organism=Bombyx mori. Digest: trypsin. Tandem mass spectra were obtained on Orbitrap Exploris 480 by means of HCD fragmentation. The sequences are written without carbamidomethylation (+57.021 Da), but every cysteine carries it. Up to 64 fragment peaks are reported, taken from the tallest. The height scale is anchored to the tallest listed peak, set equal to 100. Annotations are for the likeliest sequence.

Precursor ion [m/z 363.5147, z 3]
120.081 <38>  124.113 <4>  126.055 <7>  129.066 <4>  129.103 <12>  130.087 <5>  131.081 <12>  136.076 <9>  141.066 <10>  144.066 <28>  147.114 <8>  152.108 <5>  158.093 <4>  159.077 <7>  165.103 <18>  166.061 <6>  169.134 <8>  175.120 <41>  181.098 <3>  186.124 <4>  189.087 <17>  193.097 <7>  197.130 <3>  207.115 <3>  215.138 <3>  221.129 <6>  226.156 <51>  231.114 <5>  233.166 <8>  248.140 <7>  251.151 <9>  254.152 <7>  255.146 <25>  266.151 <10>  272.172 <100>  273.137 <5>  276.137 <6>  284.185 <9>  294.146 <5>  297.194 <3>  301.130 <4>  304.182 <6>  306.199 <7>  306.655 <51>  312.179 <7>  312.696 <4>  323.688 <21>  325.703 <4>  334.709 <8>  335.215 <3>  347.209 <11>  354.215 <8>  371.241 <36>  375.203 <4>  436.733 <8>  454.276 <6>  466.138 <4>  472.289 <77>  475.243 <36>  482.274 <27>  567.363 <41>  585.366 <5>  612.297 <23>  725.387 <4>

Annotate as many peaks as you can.
immonium F = 120.081, immonium Y = 136.076, y(1)-NH3 = 158.093, y(1) = 175.120, a(2) = 189.087, y(4)++ = 306.655, y(2) = 312.179, y(6)++ = 436.733, y(3) = 475.243, y(4) = 612.297, y(5) = 725.387

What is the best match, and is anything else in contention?
DTFLHYHR (prob. 99%)

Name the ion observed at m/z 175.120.
m/z 175.120 is identified as y(1), representing the last residue (R), charge 1+.